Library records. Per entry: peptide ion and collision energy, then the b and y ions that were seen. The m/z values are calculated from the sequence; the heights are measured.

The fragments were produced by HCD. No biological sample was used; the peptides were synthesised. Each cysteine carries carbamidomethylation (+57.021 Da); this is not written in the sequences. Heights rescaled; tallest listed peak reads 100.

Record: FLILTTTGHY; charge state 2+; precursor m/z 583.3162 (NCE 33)
182.081, 2 y1
261.160, 100 b2
319.140, 28 y2
374.244, 21 b3
376.162, 19 y3
477.209, 17 y4
487.328, 2 b4
578.257, 23 y5
679.305, 64 y6
792.389, 64 y7
905.473, 53 y8
1018.557, 4 y9

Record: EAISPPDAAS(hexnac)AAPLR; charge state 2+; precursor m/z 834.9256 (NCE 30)
175.119, 2 y1
201.087, 27 b2
314.171, 12 b3
385.256, 7 y3
401.203, 8 b4
456.293, 4 y4
498.256, 1 b5
527.330, 3 y5
586.301, 2 y10^2
634.828, 100 y11^2
781.373, 1 b8
817.441, 2 y6
888.479, 4 y7
959.516, 6 y8
1074.543, 3 y9
1171.595, 21 y10
1268.648, 52 y11
1355.680, 18 y12

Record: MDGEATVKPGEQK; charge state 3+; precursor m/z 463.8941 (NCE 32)
147.113, 12 y1
247.075, 16 b2
275.171, 13 y2
279.648, 6 y5^2
304.096, 3 b3
343.695, 3 y6^2
393.229, 2 y7^2
404.214, 2 y3
443.753, 10 y8^2
461.235, 8 y4
479.272, 23 y9^2
543.793, 6 y10^2
558.288, 100 y5
572.304, 32 y11^2
629.817, 44 y12^2
686.383, 40 y6
785.452, 21 y7
886.499, 23 y8
957.536, 17 y9

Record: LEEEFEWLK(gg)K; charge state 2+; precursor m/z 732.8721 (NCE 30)
147.113, 22 y1
243.134, 100 b2
372.177, 26 b3
389.251, 53 y2
482.766, 3 y6^2
501.219, 19 b4
502.335, 42 y3
611.809, 10 y8^2
648.288, 7 b5
676.330, 12 y9^2
688.414, 58 y4
777.330, 6 b6
817.457, 43 y5
963.409, 6 b7
964.525, 63 y6
1076.494, 8 b8
1093.568, 35 y7
1222.610, 61 y8
1318.631, 3 b9
1351.653, 10 y9

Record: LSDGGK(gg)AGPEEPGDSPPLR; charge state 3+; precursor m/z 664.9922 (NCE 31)
175.119, 5 y1
201.123, 14 b2
241.658, 3 y4^2
316.150, 2 b3
371.198, 4 y7^2
385.256, 6 y3
419.725, 96 y8^2
482.309, 27 y4
569.341, 42 y5
578.267, 1 b11^2
597.293, 6 y11^2
625.804, 2 y12^2
655.305, 2 b13^2
672.331, 7 b6
684.367, 14 y6
741.389, 36 y7
743.368, 12 b7
782.392, 5 y14^2
800.390, 9 b8
810.902, 2 y15^2
838.442, 100 y8
896.927, 5 y17^2
897.442, 6 b9
940.443, 8 y18^2
967.484, 10 y9
1026.485, 8 b10
1096.527, 3 y10
1155.528, 16 b11
1193.580, 5 y11
1250.601, 9 y12
1321.638, 5 y13

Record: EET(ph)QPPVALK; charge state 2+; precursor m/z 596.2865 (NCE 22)
147.113, 7 y1
259.092, 6 b2
260.197, 4 y2
331.234, 18 y3
440.106, 3 b3
527.355, 8 y5
568.165, 5 b4
624.408, 100 y6
752.466, 4 y7
861.339, 1 b7
933.481, 4 y8

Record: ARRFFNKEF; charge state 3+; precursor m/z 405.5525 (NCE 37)
166.086, 100 y1
192.627, 15 b3^2
266.161, 13 b4^2
339.695, 7 b5^2
396.717, 61 b6^2
460.764, 87 b7^2
678.383, 10 b5
792.426, 20 b6

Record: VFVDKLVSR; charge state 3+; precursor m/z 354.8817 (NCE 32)
175.119, 21 y1
247.144, 15 b2
262.151, 20 y2
301.703, 13 y5^2
359.216, 13 y6^2
361.219, 64 y3
408.751, 8 y7^2
474.303, 96 y4
482.285, 3 y8^2
602.398, 63 y5
717.425, 100 y6
816.494, 9 y7

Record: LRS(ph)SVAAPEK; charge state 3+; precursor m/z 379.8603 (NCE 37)
147.113, 36 y1
187.108, 14 y3^2
258.145, 32 y5^2
270.192, 18 b2
276.155, 24 y2
373.208, 100 y3
437.191, 3 b3
444.245, 22 y4
623.291, 7 b5
694.328, 5 b6